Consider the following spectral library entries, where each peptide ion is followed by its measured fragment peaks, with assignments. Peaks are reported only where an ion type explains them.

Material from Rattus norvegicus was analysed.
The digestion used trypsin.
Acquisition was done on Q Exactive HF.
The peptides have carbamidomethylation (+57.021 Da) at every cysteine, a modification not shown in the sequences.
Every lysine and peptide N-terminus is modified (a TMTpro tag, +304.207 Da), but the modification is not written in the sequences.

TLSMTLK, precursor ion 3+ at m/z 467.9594
187.144	20	internal TL-CO
197.128	8	internal TL-H2O
215.139	11	internal TL
305.214	11	cleaved tag
406.262	21	b1
451.320	100	y1
491.350	3	a2
501.335	4	b2-H2O
519.346	27	b2
564.403	36	y2
578.383	6	a3
588.367	32	b3-H2O
606.378	64	b3
665.451	15	y3
709.422	7	a4
719.408	7	b4-H2O
737.418	23	b4
810.471	3	a5
820.455	16	b5-H2O
838.465	10	b5
Probability: 0.99

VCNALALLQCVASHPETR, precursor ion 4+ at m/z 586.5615
110.071	11	Imm-H
157.133	11	internal AL-CO
175.119	10	y1
185.128	13	internal AL
242.150	9	internal LQ
275.081	6	internal CN
276.167	15	y2
289.096	4	internal QC
298.212	7	internal LAL
305.214	6	cleaved tag
376.288	4	a1
402.181	4	internal LQC
404.283	33	b1
485.234	3	y4-NH3
502.262	42	y4
536.318	3	a2
564.313	29	b2
583.772	10	y10-H2O^2
639.320	18	y5
650.361	4	a3
678.356	64	b3
721.399	10	a4
726.354	25	y6
749.393	100	b4
797.389	54	y7
862.477	14	b5
896.458	30	y8
916.487	3	b6-NH3
933.514	16	b6
1039.461	4	y9-NH3
1056.489	57	y9
1167.523	28	y10-NH3
1184.547	28	y10
1297.630	22	y11
1410.715	9	y12
1481.753	10	y13
Probability: 0.99

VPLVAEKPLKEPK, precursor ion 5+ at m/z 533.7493
305.214	92	cleaved tag
376.288	15	a1
404.283	100	b1
451.320	46	y1
501.336	13	b2
548.373	37	y2
555.362	8	y4^2
586.424	10	a3
614.419	92	b3
633.390	12	internal AEK
643.445	8	internal KPL
713.488	20	b4
772.489	14	internal EKPL
1319.855	49	y6
1952.238	8	y9
Probability: 0.99

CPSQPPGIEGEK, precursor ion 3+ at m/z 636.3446
155.081	10	internal PG
252.134	16	internal PPG
268.165	5	internal PGI
305.214	17	cleaved tag
365.218	12	internal PPGI
397.208	4	internal PGIE
437.250	6	a1
451.320	39	y1
465.245	65	b1
494.261	13	internal PPGIE
580.362	11	y2
621.335	4	a3
631.319	22	b3-H2O
649.330	24	b3
748.419	6	y4-H2O
749.394	28	y4-NH3
759.377	18	b4-H2O
766.427	35	y4
777.388	76	b4
879.515	5	y5
936.533	14	y6
1016.549	7	y7-NH3
1028.516	4	b7
1033.585	45	y7
1130.637	100	y8
Probability: 0.99

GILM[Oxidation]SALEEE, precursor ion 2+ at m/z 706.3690
148.060	24	y1
157.133	4	internal AL-CO
185.128	3	internal AL
215.139	7	internal LE-CO
217.064	25	internal M[Oxidation]S-H2O
235.075	4	internal M[Oxidation]S
243.134	15	internal LE
259.092	49	y2-H2O
277.103	7	y2
305.214	3	cleaved tag
306.111	2	internal M[Oxidation]SA
362.236	10	b1
372.176	3	internal LEE
388.135	4	y3-H2O
447.325	10	a2
475.320	48	b2
560.409	4	a3
588.404	100	b3
671.441	11	b4-CH4SO
735.439	74	b4
758.473	11	b5-CH4SO
794.476	3	a5
804.460	87	b5-H2O
822.471	40	b5
829.510	19	b6-CH4SO
865.513	12	a6
875.497	30	b6-H2O
893.508	51	b6
942.594	9	b7-CH4SO
978.596	4	a7
1006.593	11	b7
1071.637	6	b8-CH4SO
1135.635	4	b8
Probability: 0.99

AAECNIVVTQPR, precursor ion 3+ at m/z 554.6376
158.092	2	y1-NH3
171.149	4	internal VV-CO
175.119	4	y1
199.144	4	internal VV
200.139	5	internal NI-CO
228.134	6	internal NI
230.113	3	internal TQ
255.145	20	y2-NH3
272.172	10	y2
275.081	9	internal CN
305.214	5	cleaved tag
327.202	4	internal NIV
348.256	2	a1
376.251	18	b1
400.230	4	y3
447.288	37	b2
501.277	27	y4
548.336	6	a3
576.331	58	b3
582.336	3	y5-H2O
600.346	68	y5
699.414	100	y6
708.365	4	a4
736.361	24	b4
812.497	10	y7
822.409	9	a5
833.378	3	b5-NH3
850.404	61	b5
926.541	6	y8
935.492	2	a6
963.488	10	b6
Probability: 0.99